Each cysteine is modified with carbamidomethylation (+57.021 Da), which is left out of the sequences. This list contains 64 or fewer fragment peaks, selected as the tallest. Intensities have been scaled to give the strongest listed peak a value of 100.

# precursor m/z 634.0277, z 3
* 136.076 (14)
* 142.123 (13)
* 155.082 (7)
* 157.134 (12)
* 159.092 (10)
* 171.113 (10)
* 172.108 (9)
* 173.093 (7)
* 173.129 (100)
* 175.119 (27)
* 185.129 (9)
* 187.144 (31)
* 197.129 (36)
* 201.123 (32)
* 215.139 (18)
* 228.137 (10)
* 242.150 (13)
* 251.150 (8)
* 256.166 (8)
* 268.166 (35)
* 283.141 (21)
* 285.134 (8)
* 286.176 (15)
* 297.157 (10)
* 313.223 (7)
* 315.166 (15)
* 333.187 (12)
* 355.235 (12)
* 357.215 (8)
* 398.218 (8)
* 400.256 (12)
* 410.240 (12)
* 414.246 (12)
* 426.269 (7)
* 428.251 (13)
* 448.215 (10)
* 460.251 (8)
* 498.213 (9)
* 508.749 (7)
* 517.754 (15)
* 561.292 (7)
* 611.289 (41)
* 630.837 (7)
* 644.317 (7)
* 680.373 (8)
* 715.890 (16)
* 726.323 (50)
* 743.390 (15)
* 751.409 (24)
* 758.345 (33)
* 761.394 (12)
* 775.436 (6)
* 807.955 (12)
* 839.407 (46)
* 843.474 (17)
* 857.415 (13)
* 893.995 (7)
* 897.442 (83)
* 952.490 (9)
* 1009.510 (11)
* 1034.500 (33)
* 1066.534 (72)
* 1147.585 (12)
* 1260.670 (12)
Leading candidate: ITALAAVLLHPEQEPAAR
Certainty: 0.99
Modifications: none; Calculated mass: 1899.0578 Da; Precursor error: +1.8 ppm; Intensity explained: 39%; Bond coverage: 12 of 17; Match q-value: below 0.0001; Protein's organism: Myxococcus xanthus; Observed mass: 1899.061 Da
Peak labels: {"y1": 175.119, "y4": 414.246, "y8": 897.442, "y9": 1034.500, "y9^2+": 517.754, "y10": 1147.585, "y11": 1260.670, "y11^2+": 630.837, "y12^2+": 680.373, "y13^2+": 715.890, "y14^2+": 751.409, "y15^2+": 807.955, "y16^2+": 843.474, "y17^2+": 893.995, "b2": 215.139, "b3": 286.176, "y9-H2O^2+": 508.749, "b2-H2O": 197.129, "b3-H2O": 268.166, "a2": 187.144, "int(AAV)": 242.150, "int(ALA)": 256.166, "int(LAAV)": 355.235, "int(TALA)": 357.215}
Probably co-isolated: SLGGLIDLCYR, 2+, precursor 633.83. Ions: b2 201.123, b4 315.166, b5 428.251, y3 498.213, y5 726.323, y6 839.407, y7 952.490, y8 1009.510, y9 1066.534

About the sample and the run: Species sampled: Myxococcus xanthus DK 1622. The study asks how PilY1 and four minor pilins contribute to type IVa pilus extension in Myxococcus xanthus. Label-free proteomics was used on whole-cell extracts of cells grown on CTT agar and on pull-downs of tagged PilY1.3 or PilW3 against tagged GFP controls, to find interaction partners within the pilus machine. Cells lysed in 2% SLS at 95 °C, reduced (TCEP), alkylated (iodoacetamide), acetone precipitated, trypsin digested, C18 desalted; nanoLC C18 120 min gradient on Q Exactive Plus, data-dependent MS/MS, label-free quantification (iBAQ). The sample: strain: DK1622 derivative. Cleaved with trypsin.